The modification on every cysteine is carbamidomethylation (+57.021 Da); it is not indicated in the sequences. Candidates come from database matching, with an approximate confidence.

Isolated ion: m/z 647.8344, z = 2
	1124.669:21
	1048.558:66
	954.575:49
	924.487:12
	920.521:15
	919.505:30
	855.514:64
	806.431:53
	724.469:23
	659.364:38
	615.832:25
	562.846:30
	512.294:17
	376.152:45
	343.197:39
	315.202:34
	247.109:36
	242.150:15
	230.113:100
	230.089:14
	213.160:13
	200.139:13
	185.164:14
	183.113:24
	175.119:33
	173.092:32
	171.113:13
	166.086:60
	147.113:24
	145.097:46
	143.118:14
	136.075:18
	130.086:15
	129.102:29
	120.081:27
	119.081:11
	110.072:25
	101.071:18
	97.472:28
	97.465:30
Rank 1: VM[+15.9949]ELFFTVHR
Match probability: 0.99
PTMs: oxidation on M2
Molecular formula: C60H91N15O15S
Intensity explained: 36%
Protein: Exportin-4 (XPO4, Q9C0E2)
Location: 274-283
Order not fixed by the main ion series: V1-M2, T7-H9
Fragment annotation: [(110.072, "immonium H"), (120.081, "immonium F"), (175.119, "y1"), (183.113, "b2-64"), (247.109, "b2"), (376.152, "b3"), (512.294, "y4"), (615.832, "precursor-64^2"), (659.364, "y5"), (806.431, "y6"), (919.505, "y7"), (920.521, "y7 iso1"), (1048.558, "y8")]

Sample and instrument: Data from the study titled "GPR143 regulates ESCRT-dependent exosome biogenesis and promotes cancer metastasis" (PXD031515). The sample was taken from Homo sapiens. Mass spectrometer used: Q Exactive.